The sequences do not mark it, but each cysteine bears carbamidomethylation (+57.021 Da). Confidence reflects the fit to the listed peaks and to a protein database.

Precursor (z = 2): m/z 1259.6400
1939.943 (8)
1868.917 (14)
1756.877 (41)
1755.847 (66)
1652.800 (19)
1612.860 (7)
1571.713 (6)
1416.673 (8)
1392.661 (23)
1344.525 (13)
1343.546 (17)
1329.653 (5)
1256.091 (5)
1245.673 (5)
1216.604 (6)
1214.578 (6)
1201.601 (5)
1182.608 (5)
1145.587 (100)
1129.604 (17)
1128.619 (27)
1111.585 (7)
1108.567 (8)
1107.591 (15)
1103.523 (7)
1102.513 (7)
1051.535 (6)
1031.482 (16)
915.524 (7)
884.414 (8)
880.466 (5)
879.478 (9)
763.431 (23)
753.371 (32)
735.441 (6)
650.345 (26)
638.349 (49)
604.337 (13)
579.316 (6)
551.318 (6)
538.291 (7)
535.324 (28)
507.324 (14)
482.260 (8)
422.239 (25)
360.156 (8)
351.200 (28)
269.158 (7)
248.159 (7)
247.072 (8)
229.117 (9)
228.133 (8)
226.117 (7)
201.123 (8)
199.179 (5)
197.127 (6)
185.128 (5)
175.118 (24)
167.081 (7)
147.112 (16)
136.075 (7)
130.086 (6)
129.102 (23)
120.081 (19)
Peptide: DLPPGVALPLESNLAFMN[Deamidated]GVSFTK (very strong, 99%)
Calculated mass: 2517.2825 Da
Explained intensity: 62%
Backbone bonds with an ion: 14 of 23
Protein's organism: Homo sapiens
Observed mass: 2517.265 Da
Marked peaks: y_1 (147.112), y_2 (248.159), y_4 (482.260), y_6 (638.349), y_7 (753.371), y_8 (884.414), y_9 (1031.482), y_10 (1102.513), y_12 (1329.653), y_13 (1416.673), y_16 (1755.847), y_17 (1868.917), y_18 (1939.943), y_22 2+ (1145.587), b_2 (229.117), b_6 (579.316), b_7 (650.345), b_8 (763.431), y_1-H2O (129.102), y_1-NH3 (130.086), a_2 (201.123), a_6 (551.318), a_8 (735.441), internal AL (185.128), internal NL (228.133), internal MN[Deamidated] (247.072), internal PPGV (351.200), internal PPGVA (422.239), internal PPGVAL (535.324), immonium F (120.081), y_10 isotope (1103.523)

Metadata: Biological source: Homo sapiens. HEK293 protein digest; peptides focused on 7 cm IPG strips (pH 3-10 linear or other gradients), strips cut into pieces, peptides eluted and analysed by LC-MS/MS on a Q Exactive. Conditions of this sample: run type: fraction series; strain: HEK293; material: cells; dose: 1 mg peptide; fraction: 01. Proteolytic enzyme: trypsin. The peptide ions were fragmented by HCD.